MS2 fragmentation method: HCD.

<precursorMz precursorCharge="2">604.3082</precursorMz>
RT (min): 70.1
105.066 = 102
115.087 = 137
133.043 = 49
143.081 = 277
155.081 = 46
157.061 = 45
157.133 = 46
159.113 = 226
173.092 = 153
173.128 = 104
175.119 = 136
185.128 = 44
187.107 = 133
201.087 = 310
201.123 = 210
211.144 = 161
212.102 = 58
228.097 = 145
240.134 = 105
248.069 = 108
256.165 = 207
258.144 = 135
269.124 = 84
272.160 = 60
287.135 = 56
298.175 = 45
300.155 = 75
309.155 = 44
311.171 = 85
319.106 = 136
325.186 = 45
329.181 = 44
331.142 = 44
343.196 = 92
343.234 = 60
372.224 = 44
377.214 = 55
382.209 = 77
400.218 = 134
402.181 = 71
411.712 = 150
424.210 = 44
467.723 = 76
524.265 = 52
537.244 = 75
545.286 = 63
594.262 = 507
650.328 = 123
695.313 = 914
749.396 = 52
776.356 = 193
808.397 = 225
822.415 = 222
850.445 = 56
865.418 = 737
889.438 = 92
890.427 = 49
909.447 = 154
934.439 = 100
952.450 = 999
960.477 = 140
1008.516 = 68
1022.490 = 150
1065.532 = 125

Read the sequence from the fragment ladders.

Neutral precursor mass: 1206.602 Da, from m/z 604.3082 at charge 2+.

y series, read from the C-terminus, starting from water plus a proton (19.018):
y1 175.119: +156.101 = R
y3 377.214: +202.095 = possibly A + M, or T + T (order not shown)
y4 537.244: +160.030 = C(+57.02)
y5 594.262: +57.018 = G
y6 695.313: +101.051 = T
y7 808.397: +113.084 = L/I
y8 865.418: +57.021 = G
y9 952.450: +87.032 = S
y10 1065.532: +113.082 = L/I
Intact peptide (MH+) less the final y ion: 142.08 = possibly A + A

Reading from the N-terminal end, the b series starts at a proton (1.007):
b2 143.081: +142.074 = possibly A + A
b3 256.165: +113.084 = L/I
b4 343.196: +87.031 = S
b5 400.218: +57.022 = G

Partial sequence: <gap 142.074>LSGLTGC(cam)<gap 202.095>R. Read L as L or I.

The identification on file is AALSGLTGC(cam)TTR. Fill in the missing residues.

AA weighs 142.074, for the gap of 142.074.
TT weighs 202.095, for the gap of 202.095.
Whole peptide: calculated 1206.603 Da, measured 1206.602.

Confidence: 99%
Labelled peaks: 175.119 is y1 | 377.214 is y3 | 537.244 is y4 | 594.262 is y5 | 695.313 is y6 | 808.397 is y7 | 865.418 is y8 | 952.450 is y9 | 1065.532 is y10 | 143.081 is b2 | 256.165 is b3 | 343.196 is b4 | 400.218 is b5 | 424.210 is y8-H2O++ | 934.439 is y9-H2O | 467.723 is y9-H2O++ | 524.265 is y10-H2O++ | 325.186 is b4-H2O | 382.209 is b5-H2O | 115.087 is a2 | 372.224 is a5 | 157.133 is int AL-CO | 173.128 is int LS-CO | 185.128 is int AL | 201.123 is int LS | 240.134 is int LSG-H2O | 258.144 is int LSG | 272.160 is int ALS | 319.106 is int TGC(cam) | 329.181 is int ALSG | 133.043 is imm(C(cam))